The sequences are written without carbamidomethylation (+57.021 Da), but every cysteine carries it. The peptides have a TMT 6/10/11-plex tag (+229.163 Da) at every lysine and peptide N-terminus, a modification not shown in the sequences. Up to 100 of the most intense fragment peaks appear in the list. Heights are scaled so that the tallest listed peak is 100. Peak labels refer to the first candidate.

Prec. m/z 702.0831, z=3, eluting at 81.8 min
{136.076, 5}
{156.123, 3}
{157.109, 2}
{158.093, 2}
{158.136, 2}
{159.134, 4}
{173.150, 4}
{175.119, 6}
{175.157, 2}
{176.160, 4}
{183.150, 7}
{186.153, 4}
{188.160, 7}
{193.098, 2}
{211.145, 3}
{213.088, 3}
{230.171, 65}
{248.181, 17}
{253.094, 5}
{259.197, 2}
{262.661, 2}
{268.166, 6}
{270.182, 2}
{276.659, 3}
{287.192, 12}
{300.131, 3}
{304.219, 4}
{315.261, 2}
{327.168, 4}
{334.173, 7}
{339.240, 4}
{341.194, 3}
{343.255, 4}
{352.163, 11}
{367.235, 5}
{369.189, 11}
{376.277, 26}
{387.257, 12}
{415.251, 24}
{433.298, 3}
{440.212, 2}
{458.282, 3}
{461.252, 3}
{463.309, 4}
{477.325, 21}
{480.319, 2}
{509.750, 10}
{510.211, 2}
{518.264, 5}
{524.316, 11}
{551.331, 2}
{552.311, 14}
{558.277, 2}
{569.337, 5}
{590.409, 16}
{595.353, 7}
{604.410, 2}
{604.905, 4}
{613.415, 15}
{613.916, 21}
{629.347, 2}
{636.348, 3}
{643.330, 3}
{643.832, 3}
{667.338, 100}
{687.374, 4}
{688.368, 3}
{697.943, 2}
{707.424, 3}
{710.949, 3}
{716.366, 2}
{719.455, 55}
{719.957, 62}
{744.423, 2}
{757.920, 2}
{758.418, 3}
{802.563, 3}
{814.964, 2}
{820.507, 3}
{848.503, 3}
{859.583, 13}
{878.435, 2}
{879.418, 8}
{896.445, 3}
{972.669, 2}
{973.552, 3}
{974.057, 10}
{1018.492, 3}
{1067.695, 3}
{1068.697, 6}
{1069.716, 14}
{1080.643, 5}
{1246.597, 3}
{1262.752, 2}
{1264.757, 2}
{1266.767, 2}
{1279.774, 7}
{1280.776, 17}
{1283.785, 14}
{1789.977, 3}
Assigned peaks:
376.28,y1 +K
477.33,y2 +T
590.41,y3 +L
802.56,y5 +VL
859.58,y6 +G
972.67,y7 +I
1069.72,y8 +P
613.42,y9++ +R
719.46,y11++ +PD
287.19,b1 +G
415.25,b2 +Q
552.31,b3 +H
276.66,b3++
667.34,b4 +D
334.17,b4++
879.42,b6 +PD
440.21,b6++
518.26,b7++ +R
757.92,b12++
604.41,y9-H2O++
604.91,y9-NH3++
710.95,y11-NH3++
1018.49,b7-NH3
509.75,b7-NH3++
558.28,b8-NH3++
643.33,b10-NH3++
259.20,a1
387.26,a2
524.32,a3
183.15,int PI-CO
211.15,int PI
213.09,int DP
253.09,int HD
268.17,int PIG
270.18,int IGV
367.24,int PIGV
369.19,int PDR
480.32,int PIGVL
636.35,int PDRPIG
230.17,tag ion
613.92,y9++ M+1
643.83,b10-NH3++ M+1
719.96,y11++ M+1
758.42,b12++ M+1
Proposed peptide: GQHDPDRPIGVLLTK
Certainty: 99%
Also possible: -
Molecular formula: C88[13C]8H160N24[15N]2O26
Theoretical neutral mass: 2103.2206 Da
Mass error: +3.3 ppm
Explained intensity: 71%
Backbone bonds with an ion: 12 of 14
Precursor neutral mass: 2103.227 Da
Order not fixed by the main ion series: P5-D6, V11-L12

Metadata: Sample: Mus musculus. Recorded for this sample: material: spinal cord, Triton X-100 insoluble fraction; extract: 0.5% Triton X-100 insoluble fraction. Peptides were generated by digestion with trypsin. The experiment used Orbitrap Fusion Lumos as its mass spectrometer.